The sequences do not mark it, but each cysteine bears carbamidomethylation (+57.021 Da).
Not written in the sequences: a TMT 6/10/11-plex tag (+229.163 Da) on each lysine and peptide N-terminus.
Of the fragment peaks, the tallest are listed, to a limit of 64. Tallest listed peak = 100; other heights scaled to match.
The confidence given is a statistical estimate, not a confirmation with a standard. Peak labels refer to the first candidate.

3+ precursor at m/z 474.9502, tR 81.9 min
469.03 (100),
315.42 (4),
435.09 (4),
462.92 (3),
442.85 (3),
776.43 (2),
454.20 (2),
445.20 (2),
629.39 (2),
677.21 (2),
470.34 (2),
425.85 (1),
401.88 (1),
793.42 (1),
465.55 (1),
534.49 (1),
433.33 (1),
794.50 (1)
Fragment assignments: {"precursor-H2O^3": 469.03, "y_4-H2O^2": 315.42, "b_5": 776.43}
Ranked matches:
  NFEGVLTGK (0.98)
Modifications: only the fixed ones
Formula: C59[13C]8H109N13[15N]2O18
Error: +0.3 ppm
Bond coverage: 1 of 8
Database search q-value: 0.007
Measured neutral mass: 1421.829 Da
Order not fixed by the main ion series: N1-V5, L6-K9

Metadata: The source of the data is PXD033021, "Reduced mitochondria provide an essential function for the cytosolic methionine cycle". Species of origin: Paratrimastix pyriformis. Experimental condition: material: cells; tmt channels: differential centrifugation subcellular fractions (LOPIT). The enzyme used for digestion was trypsin. MS/MS on Orbitrap Fusion, fragmentation by CID. Fragment m/z values are accurate only to about 0.5.